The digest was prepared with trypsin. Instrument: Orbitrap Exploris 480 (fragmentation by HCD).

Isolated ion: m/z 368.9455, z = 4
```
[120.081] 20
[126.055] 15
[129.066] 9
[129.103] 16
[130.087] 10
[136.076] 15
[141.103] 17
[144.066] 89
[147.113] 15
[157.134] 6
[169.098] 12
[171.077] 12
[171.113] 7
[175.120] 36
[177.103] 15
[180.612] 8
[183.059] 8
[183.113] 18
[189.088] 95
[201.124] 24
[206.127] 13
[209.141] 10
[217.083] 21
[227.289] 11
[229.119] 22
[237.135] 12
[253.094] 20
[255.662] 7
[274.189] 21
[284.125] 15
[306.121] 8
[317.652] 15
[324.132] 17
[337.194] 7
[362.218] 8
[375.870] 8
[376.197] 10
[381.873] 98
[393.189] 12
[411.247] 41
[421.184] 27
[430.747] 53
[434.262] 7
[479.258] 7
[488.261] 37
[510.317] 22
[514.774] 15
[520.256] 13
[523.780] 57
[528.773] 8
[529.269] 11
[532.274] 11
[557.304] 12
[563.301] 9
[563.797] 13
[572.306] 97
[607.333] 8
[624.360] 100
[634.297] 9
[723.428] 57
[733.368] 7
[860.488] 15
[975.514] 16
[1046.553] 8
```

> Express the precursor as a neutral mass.
From (m/z − 1.00728) × 4 we get 1471.753 Da.

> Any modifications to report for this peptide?
Negative.

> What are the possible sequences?
#1 LDTPADHVNVHVR - high, 99%

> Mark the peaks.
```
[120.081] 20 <?>
[126.055] 15 <?>
[129.066] 9 <?>
[129.103] 16 <?>
[130.087] 10 <?>
[136.076] 15 <?>
[141.103] 17 <int PA-28>
[144.066] 89 <?>
[147.113] 15 <?>
[157.134] 6 <?>
[169.098] 12 <int PA>
[171.077] 12 <?>
[171.113] 7 <?>
[175.120] 36 <y1>
[177.103] 15 <?>
[180.612] 8 <?>
[183.059] 8 <?>
[183.113] 18 <?>
[189.088] 95 <int DT-28>
[201.124] 24 <a2>
[206.127] 13 <y3^2+>
[209.141] 10 <int HV-28>
[217.083] 21 <int DT>
[227.289] 11 <?>
[229.119] 22 <b2>
[237.135] 12 <int HV>
[253.094] 20 <int DH>
[255.662] 7 <y4^2+>
[274.189] 21 <y2>
[284.125] 15 <int PAD>
[306.121] 8 <?>
[317.652] 15 <?>
[324.132] 17 <int ADH>
[337.194] 7 <?>
[362.218] 8 <y6^2+>
[375.870] 8 <?>
[376.197] 10 <?>
[381.873] 98 <y10^3+>
[393.189] 12 <?>
[411.247] 41 <y3>
[421.184] 27 <int PADH>
[430.747] 53 <y7^2+>
[434.262] 7 <?>
[479.258] 7 <y8-18^2+>
[488.261] 37 <y8^2+>
[510.317] 22 <y4>
[514.774] 15 <y9-18^2+>
[520.256] 13 <int PADHV>
[523.780] 57 <y9^2+>
[528.773] 8 <?>
[529.269] 11 <?>
[532.274] 11 <?>
[557.304] 12 <?>
[563.301] 9 <y10-18^2+>
[563.797] 13 <y10-17^2+>
[572.306] 97 <y10^2+>
[607.333] 8 <y5-17>
[624.360] 100 <y5>
[634.297] 9 <int PADHVN>
[723.428] 57 <y6>
[733.368] 7 <?>
[860.488] 15 <y7>
[975.514] 16 <y8>
[1046.553] 8 <y9>
```

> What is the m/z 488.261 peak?
Assignment for m/z 488.261: y8^2+, i.e. the last 8 residues (DHVNVHVR), charge 2+.